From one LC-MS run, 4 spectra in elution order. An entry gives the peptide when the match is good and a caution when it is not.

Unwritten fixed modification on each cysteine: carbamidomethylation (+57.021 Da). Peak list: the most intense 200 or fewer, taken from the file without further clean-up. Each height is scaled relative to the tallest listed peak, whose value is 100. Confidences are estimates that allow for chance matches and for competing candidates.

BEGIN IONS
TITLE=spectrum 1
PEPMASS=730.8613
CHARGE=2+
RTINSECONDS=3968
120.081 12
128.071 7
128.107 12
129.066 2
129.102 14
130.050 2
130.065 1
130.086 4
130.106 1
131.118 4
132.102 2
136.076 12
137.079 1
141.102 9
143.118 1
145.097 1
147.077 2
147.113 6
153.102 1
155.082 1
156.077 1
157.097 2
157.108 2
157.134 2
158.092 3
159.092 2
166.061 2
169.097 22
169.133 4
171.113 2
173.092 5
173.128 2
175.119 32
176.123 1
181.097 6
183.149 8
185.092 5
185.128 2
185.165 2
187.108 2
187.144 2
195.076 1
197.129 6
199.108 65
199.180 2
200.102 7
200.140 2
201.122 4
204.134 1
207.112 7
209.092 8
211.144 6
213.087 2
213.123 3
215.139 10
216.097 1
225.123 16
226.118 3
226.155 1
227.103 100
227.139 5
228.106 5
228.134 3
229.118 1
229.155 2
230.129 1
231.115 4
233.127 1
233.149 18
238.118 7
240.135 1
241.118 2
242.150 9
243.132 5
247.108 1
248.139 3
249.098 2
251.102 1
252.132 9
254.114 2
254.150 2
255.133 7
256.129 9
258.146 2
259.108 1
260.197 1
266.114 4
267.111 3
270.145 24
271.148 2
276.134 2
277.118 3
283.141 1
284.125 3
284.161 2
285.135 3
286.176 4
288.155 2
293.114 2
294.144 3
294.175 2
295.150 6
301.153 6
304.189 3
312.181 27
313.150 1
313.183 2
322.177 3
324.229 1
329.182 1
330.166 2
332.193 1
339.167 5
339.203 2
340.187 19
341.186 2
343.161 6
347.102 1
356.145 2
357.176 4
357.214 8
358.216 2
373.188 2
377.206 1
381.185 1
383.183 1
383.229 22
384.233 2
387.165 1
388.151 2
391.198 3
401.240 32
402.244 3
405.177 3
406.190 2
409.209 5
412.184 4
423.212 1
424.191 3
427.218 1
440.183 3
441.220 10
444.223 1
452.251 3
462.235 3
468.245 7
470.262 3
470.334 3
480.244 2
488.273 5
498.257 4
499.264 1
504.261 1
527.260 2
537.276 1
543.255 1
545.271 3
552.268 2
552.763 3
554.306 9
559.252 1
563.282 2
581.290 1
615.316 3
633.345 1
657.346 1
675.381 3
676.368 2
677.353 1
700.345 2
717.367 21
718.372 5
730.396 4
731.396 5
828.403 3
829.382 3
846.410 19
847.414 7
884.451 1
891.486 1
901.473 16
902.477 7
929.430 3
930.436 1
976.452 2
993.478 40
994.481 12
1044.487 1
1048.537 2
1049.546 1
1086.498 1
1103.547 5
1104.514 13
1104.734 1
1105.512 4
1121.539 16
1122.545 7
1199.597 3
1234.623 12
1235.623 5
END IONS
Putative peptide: (+26.02)-EALQFEYIEHR (high)
Annotation: 120.081 (imm. F); 128.071 (a1); 136.076 (imm. Y); 137.079 (imm. Y isotope); 157.108 (y1-18); 157.134 (internal AL-28); 158.092 (y1-17); 175.119 (y1); 176.123 (y1 isotope); 185.128 (internal AL); 199.108 (a2); 209.092 (b2-18); 215.139 (internal IE-28); 225.123 (internal IE-18); 227.103 (b2); 228.106 (b2 isotope); 242.150 (internal LQ); 243.132 (internal IE); 248.139 (internal QF-28); 249.098 (internal EH-18); 259.108 (internal FE-18); 267.111 (internal EH); 276.134 (internal QF); 277.118 (internal FE); 293.114 (internal EY); 295.150 (y2-17); 312.181 (y2); 313.183 (y2 isotope); 322.177 (b3-18); 340.187 (b3); 387.165 (internal QFE-18); 405.177 (internal QFE); 423.212 (y3-18); 424.191 (y3-17); 440.183 (internal FEY); 441.220 (y3); 468.245 (b4); 537.276 (y4-17); 543.255 (internal YIEH); 552.268 (y8-18^2); 552.763 (y8-17^2); 554.306 (y4); 615.316 (b5); 700.345 (y5-17); 717.367 (y5); 718.372 (y5 isotope); 828.403 (y6-18); 829.382 (y6-17); 846.410 (y6); 847.414 (y6 isotope); 976.452 (y7-17); 993.478 (y7); 994.481 (y7 isotope); 1104.514 (y8-17); 1105.512 (y8-17 isotope); 1121.539 (y8); 1122.545 (y8 isotope); 1234.623 (y9); 1235.623 (y9 isotope)

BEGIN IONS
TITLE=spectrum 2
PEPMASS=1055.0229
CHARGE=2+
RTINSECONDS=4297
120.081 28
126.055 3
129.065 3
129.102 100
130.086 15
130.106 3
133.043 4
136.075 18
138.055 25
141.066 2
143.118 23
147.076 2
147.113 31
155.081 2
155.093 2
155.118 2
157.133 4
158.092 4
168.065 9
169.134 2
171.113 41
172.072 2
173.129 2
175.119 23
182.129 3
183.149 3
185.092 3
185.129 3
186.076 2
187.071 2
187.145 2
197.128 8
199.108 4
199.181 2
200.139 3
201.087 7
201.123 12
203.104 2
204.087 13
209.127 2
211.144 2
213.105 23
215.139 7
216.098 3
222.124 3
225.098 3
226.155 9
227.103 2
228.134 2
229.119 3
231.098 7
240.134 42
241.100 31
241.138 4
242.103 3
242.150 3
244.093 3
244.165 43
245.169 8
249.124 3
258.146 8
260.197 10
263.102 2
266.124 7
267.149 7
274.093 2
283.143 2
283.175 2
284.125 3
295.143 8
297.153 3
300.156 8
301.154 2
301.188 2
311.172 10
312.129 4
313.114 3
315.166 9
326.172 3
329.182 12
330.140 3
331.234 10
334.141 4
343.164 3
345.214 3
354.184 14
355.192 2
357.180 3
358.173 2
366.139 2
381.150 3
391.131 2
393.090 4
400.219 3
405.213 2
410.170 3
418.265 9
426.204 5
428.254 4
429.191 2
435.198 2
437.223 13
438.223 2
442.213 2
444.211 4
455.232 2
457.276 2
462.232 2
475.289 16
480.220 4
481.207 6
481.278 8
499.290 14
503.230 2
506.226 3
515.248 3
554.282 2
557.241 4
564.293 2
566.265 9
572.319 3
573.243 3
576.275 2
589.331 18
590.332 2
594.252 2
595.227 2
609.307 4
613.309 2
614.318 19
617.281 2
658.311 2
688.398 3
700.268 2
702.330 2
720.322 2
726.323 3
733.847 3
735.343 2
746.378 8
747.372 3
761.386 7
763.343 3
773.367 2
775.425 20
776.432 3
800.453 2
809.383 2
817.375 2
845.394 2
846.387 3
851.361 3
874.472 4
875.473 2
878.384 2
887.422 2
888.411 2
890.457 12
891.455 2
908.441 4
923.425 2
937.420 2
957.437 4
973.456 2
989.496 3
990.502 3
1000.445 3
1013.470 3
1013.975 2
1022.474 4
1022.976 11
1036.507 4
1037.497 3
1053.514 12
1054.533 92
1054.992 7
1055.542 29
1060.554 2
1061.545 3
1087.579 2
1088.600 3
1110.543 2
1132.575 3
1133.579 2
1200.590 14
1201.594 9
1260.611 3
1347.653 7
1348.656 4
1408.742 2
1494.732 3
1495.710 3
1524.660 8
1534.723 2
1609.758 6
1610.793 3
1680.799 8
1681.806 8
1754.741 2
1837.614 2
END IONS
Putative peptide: VAEKADFFFYDSVNGSAIK with an M+1 precursor (very high)
Annotation: 120.081 (imm. F); 129.102 (y1-18); 130.086 (y1-17); 130.106 (y1-18 isotope); 136.075 (imm. Y); 143.118 (a2); 147.113 (y1); 171.113 (b2); 216.098 (internal GSA); 260.197 (y2); 300.156 (b3); 311.172 (internal AEK-18); 315.166 (internal KAD); 329.182 (internal AEK); 330.140 (internal NGSA); 331.234 (y3); 334.141 (internal ADF); 358.173 (internal SVNG); 400.219 (internal AEKA); 410.170 (internal DFF); 418.265 (y4); 428.254 (b4); 437.223 (y9-17^2); 442.213 (internal FFF); 444.211 (internal EKAD); 457.276 (y5-18); 462.232 (internal KADF); 475.289 (y5); 481.207 (internal ADFF); 481.278 (b5-18); 499.290 (b5); 557.241 (internal DFFF); 589.331 (y6); 590.332 (y6 isotope); 614.318 (b6); 658.311 (b11-18^2); 688.398 (y7); 761.386 (b7); 775.425 (y8); 776.432 (y8 isotope); 817.375 (b14^2); 890.457 (y9); 891.455 (y9 isotope); 908.441 (b8); 1036.507 (y10-17); 1037.497 (b9-18); 1200.590 (y11); 1201.594 (y11 isotope); 1347.653 (y12); 1348.656 (y12 isotope); 1494.732 (y13); 1609.758 (y14); 1680.799 (y15); 1681.806 (y15 isotope)

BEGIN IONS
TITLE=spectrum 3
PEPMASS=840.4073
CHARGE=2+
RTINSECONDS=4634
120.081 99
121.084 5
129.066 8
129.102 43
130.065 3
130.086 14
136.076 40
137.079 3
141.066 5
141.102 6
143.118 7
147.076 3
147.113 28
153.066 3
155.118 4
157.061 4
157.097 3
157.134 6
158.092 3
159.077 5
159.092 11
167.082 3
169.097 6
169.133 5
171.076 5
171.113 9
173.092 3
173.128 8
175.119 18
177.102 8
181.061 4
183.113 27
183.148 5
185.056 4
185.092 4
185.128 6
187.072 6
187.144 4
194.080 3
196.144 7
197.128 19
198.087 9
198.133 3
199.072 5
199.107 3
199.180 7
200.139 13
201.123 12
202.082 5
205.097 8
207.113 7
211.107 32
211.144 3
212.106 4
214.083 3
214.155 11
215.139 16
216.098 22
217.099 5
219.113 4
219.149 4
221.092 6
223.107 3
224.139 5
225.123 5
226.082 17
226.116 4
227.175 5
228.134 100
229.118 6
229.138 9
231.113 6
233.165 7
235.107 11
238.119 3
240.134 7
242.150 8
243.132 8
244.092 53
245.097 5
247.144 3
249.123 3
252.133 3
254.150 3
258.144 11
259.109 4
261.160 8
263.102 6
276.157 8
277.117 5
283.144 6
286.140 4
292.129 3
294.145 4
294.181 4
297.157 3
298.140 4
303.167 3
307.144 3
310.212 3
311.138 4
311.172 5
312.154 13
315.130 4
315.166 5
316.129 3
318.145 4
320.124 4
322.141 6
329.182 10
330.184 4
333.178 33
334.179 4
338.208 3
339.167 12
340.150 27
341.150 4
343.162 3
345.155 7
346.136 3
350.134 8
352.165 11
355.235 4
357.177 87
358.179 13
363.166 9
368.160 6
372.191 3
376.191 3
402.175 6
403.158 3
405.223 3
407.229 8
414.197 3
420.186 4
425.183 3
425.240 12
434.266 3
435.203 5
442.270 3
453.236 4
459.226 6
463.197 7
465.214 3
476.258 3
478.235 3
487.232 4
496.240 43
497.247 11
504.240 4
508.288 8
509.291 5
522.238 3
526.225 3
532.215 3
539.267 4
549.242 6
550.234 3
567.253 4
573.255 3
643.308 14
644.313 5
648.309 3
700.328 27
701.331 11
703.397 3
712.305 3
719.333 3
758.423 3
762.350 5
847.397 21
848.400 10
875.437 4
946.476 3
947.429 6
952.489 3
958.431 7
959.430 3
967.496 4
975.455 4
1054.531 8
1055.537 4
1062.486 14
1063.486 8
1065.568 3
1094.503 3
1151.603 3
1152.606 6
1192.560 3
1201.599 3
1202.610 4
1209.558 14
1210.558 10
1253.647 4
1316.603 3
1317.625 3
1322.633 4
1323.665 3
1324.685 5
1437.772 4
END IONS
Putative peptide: LNEIFSQFGFYGEK with an M+1 precursor (very high)
Annotation: 120.081 (imm. F); 121.084 (imm. F isotope); 129.102 (y1-18); 130.086 (y1-17); 136.076 (imm. Y); 137.079 (imm. Y isotope); 147.113 (y1); 159.077 (internal GE-28); 177.102 (internal FG-28); 187.072 (internal GE); 198.087 (internal SQ-18); 200.139 (a2); 205.097 (internal FG); 207.113 (internal FS-28); 211.107 (b2-17); 215.139 (internal EI-28); 216.098 (internal SQ); 217.099 (internal FS-18); 221.092 (internal YG); 225.123 (internal EI-18); 226.082 (internal NE-18); 228.134 (b2); 229.138 (b2 isotope); 233.165 (internal IF-28); 235.107 (internal FS); 243.132 (internal EI); 244.092 (internal NE); 245.097 (internal NE isotope); 258.144 (y2-18); 261.160 (internal IF); 276.157 (y2); 283.144 (internal FY-28); 311.138 (internal FY); 315.166 (y3-18); 329.182 (a3); 330.184 (a3 isotope); 333.178 (y3); 334.179 (y3 isotope); 339.167 (b3-18); 340.150 (b3-17); 341.150 (b3-17 isotope); 345.155 (internal FSQ-18); 350.134 (internal YGE); 352.165 (internal FGF); 357.177 (b3); 358.179 (b3 isotope); 363.166 (internal FSQ); 368.160 (internal GFY); 420.186 (internal SQFG); 425.183 (internal GFYG); 453.236 (b4-17); 496.240 (y4); 497.247 (y4 isotope); 643.308 (y5); 644.313 (y5 isotope); 700.328 (y6); 701.331 (y6 isotope); 847.397 (y7); 848.400 (y7 isotope); 958.431 (y8-17); 959.430 (y8-17 isotope); 975.455 (y8); 1062.486 (y9); 1063.486 (y9 isotope); 1209.558 (y10); 1210.558 (y10 isotope); 1322.633 (y11)

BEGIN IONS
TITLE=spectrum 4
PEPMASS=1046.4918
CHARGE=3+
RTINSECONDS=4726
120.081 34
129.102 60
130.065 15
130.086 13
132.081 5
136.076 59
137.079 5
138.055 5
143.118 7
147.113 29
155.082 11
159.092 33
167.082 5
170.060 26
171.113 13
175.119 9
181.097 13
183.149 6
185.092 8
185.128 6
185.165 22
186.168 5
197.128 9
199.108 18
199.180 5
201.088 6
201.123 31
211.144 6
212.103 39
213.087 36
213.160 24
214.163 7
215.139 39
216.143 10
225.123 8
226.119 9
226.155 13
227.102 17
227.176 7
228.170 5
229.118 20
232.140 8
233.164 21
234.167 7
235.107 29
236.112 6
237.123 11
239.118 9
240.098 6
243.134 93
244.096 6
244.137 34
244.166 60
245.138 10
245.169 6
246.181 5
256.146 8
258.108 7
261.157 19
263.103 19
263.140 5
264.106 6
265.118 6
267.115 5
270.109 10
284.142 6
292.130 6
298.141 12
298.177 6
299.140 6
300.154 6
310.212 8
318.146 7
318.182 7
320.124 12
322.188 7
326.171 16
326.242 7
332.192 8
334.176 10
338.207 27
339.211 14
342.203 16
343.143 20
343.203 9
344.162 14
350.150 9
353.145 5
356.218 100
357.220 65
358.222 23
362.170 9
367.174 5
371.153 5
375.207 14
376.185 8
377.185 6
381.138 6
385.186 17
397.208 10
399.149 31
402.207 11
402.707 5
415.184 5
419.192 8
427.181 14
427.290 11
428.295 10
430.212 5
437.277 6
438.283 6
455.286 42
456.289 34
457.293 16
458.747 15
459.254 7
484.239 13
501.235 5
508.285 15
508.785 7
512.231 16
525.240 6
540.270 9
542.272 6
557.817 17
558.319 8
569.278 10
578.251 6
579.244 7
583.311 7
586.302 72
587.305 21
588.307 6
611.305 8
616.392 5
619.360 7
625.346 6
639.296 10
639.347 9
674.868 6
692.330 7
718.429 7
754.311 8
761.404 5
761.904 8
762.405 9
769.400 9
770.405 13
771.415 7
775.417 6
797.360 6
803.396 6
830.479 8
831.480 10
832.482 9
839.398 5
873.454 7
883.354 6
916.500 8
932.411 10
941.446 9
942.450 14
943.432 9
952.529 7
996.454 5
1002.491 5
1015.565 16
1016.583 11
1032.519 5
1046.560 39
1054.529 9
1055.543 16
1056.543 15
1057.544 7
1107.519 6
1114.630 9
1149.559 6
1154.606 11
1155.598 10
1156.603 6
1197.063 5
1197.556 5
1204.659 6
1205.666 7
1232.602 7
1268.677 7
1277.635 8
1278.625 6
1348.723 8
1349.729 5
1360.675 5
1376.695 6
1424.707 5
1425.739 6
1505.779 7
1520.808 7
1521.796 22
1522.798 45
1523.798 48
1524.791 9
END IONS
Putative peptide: WPTYYSSSTPEAELVKM(+15.99)FESSIPNMPK with an M+2 precursor (low)
Annotation: 120.081 (imm. F); 129.102 (y1-18); 130.086 (y1-17); 136.076 (imm. Y); 137.079 (imm. Y isotope); 147.113 (y1); 159.092 (imm. W); 226.155 (y2-18); 244.166 (y2); 245.169 (y2 isotope); 256.146 (a2); 284.142 (b2); 367.174 (b3-18); 375.207 (y3); 385.186 (b3); 569.278 (y5-17); 586.302 (y5); 587.305 (y5 isotope); 588.307 (y5 2nd isotope); 769.400 (y7-17); 770.405 (y7-17 isotope); 771.415 (y7-17 2nd isotope); 873.454 (y8); 1002.491 (y9); 1149.559 (y10); 1232.602 (y11-64); 1424.707 (y12)

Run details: The sample comes from Treponema denticola ATCC 35405. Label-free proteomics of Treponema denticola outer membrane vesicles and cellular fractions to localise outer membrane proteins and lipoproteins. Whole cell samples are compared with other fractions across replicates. The sample: strain: ATCC 35405. Proteins were cut into peptides with trypsin. MS used: Q Exactive.